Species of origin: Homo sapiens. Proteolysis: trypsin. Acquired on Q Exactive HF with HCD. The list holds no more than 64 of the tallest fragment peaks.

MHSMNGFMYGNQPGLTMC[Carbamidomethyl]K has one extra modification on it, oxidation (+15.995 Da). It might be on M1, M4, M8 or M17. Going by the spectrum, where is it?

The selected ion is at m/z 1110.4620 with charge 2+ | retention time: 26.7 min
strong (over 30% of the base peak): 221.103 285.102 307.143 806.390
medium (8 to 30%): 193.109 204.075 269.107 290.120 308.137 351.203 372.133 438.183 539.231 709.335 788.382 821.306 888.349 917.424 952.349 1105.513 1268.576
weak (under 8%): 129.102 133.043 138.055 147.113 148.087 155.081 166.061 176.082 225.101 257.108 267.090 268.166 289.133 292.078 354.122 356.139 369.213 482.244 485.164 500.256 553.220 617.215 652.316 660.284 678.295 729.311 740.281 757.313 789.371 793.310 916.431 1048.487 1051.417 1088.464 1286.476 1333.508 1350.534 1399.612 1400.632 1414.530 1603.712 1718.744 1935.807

The peptide is M[Oxidation]HSMNGFMYGNQPGLTMC[Carbamidomethyl]K; the site is M1. The ion evidence from b2 at 285.102, b3 at 372.133 and y17 at 1935.807 matches a modified M1 and not a modification on M4. Localization to M1 is in line with b2 at 285.102, b3 at 372.133 and b7 at 821.306; localization to M8 is not. Compatible with b2 at 285.102, y4 at 539.231 and y7 at 806.390: M1. Not compatible: M17.

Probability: 0.99
Annotation: 806.39 (y7), 221.10 (b2-CH4SO), 285.10 (b2), 307.14 (y2), 539.23 (y4), 438.18 (y3), 372.13 (b3), 1105.51 (y10), 308.14 (b3-CH4SO), 917.42 (y8-NH3), 1268.58 (y11), 788.38 (y7-H2O), 821.31 (b7), 709.34 (y6), 952.35 (b8), 290.12 (y2-NH3), 888.35 (b8-CH4SO), 1399.61 (y12), 289.13 (y2-H2O), 369.21 (internal PGLT), 757.31 (b7-CH4SO), 292.08 (internal MC[Carbamidomethyl]), 652.32 (y5), 268.17 (internal PGL), 354.12 (b3-H2O), 257.11 (a2), 1350.53 (b12-CH4SO), 500.26 (internal PGLTM), 129.10 (y1-H2O), 155.08 (internal PG), 1414.53 (b12), 1051.42 (b9-CH4SO), 147.11 (y1), 793.31 (a7), 617.22 (b5), 1048.49 (y9), 1603.71 (y14), 133.04 (Imm-C(cam)), 660.28 (internal PGLTMC[Carbamidomethyl]), 356.14 (internal HSM), 267.09 (b2-H2O), 916.43 (y8-H2O), 1935.81 (y17), 485.16 (b4-H2O), 553.22 (b5-CH4SO), 1718.74 (b16-CH4SO), 1286.48 (b11)